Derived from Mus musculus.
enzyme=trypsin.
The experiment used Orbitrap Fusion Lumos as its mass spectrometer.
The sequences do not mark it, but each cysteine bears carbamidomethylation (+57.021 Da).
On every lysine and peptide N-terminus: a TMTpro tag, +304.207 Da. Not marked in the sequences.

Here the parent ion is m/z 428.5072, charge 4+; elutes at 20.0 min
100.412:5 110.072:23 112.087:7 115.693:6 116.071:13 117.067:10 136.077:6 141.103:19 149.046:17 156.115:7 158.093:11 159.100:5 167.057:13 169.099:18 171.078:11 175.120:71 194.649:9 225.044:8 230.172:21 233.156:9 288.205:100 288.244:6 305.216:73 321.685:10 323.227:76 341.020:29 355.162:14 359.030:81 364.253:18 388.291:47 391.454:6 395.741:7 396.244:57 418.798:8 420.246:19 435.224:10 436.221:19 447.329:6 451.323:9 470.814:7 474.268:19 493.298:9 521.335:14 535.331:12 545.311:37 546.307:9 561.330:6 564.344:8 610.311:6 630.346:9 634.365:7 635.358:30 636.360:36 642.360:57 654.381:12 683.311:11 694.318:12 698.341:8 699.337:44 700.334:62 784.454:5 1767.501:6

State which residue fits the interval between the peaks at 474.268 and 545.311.
Measured gap 71.043 versus residue mass 71.037: a match to alanine (A).

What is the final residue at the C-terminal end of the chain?
Arginine, R.

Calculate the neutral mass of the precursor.
By the relation M = (m/z − 1.00728) × 4, M is 1710.000 Da.

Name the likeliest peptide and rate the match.
TSGSKPAADIR - 99%

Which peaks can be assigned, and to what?
* 175.12 = y1+
* 288.21 = y2+
* 474.27 = y4+
* 545.31 = y5+
* 642.36 = y6+
* 321.69 = y6++
* 493.30 = b2+
* 535.33 = b5++
* 158.09 = y1-NH3+
* 355.16 = internal PAAD
* 112.09 = immonium R-NH3
* 305.22 = tag ion

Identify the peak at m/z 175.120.
m/z 175.120 is identified as y1+, representing the last residue (R), charge 1+.

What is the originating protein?
Cell adhesion molecule 2 (Cadm2, Q8BLQ9), residues 148 to 158.